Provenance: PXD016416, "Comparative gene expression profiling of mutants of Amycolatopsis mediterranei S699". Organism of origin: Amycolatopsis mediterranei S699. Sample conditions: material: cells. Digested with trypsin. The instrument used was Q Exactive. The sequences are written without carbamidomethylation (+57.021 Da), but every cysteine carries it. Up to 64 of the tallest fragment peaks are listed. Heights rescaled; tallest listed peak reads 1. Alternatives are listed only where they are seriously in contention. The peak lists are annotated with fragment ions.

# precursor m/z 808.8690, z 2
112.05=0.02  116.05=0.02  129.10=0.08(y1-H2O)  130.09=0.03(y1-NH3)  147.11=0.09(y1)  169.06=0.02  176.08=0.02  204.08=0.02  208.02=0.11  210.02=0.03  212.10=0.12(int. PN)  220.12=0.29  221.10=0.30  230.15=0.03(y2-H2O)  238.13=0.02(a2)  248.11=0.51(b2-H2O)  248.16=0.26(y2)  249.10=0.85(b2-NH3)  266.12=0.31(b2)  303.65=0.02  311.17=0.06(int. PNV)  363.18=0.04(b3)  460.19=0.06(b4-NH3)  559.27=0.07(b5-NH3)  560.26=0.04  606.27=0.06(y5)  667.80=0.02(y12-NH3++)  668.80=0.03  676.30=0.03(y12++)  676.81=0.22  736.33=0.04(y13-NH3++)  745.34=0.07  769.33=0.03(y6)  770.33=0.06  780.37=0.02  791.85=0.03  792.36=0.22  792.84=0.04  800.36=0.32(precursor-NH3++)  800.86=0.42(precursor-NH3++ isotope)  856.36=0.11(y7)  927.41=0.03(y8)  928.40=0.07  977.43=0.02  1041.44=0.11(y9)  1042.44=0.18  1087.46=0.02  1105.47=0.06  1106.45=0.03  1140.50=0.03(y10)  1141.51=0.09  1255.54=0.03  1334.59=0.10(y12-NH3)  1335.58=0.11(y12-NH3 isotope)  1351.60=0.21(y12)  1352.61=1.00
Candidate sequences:
1. QHPNVNASYNEDTK, probability 99%
Mass error: +0.5 ppm | Protein: Dihydrolipoamide acetyltransferase component of pyruvate dehydrogenase complex (RAM_11045, A0A9R0NU52) | Protein positions: 432-445 | Species: Amycolatopsis mediterranei | Measured neutral mass: 1615.723 Da